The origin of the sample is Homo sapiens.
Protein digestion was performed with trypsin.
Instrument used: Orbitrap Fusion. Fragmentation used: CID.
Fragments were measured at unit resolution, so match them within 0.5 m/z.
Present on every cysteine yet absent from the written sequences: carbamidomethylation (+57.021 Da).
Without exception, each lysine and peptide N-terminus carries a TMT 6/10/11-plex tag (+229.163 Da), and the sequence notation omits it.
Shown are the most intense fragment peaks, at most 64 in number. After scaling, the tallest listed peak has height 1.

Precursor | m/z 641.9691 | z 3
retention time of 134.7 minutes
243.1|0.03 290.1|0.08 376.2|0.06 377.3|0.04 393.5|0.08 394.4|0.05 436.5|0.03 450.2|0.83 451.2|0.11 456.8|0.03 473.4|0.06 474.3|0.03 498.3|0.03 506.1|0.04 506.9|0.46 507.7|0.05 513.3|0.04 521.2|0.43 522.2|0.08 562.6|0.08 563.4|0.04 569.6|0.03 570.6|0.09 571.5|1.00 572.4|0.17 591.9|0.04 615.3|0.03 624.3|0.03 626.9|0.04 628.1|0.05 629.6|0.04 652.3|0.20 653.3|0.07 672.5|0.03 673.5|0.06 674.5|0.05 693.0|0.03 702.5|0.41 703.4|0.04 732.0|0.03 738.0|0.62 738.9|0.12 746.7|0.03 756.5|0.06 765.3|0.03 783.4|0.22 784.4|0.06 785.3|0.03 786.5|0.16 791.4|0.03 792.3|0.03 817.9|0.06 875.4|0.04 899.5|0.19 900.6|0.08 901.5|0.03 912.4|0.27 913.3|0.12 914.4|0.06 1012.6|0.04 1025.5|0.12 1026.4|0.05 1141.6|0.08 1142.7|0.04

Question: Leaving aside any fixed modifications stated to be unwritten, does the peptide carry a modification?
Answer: Negative.

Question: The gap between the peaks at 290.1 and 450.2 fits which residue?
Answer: The difference is 160.1, which corresponds to cysteine (C) with carbamidomethylation, residue mass 160.0.

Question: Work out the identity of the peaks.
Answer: 290.1 -> y2, 450.2 -> y3, 521.2 -> y4, 652.3 -> y5, 783.4 -> y6, 912.4 -> y7, 456.8 -> y7^2, 1025.5 -> y8, 513.3 -> y8^2, 626.9 -> y10^2, 672.5 -> b5, 786.5 -> b6, 899.5 -> b7, 1012.6 -> b8, 506.9 -> b8^2, 1141.6 -> b9, 571.5 -> b9^2, 702.5 -> b11^2, 738.0 -> b12^2, 817.9 -> b13^2, 875.4 -> b14^2, 765.3 -> y6-H2O, 451.2 -> y3 isotope, 522.2 -> y4 isotope, 653.3 -> y5 isotope, 784.4 -> y6 isotope, 900.6 -> b7 isotope, 913.3 -> y7 isotope, 1026.4 -> y8 isotope, 1142.7 -> b9 isotope

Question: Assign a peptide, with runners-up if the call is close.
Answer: GEAGQNLLEMMACDR
Conf.: confident, 99%

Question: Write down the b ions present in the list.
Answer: b5, b6, b7, b8, b9, b11, b12, b13 and b14.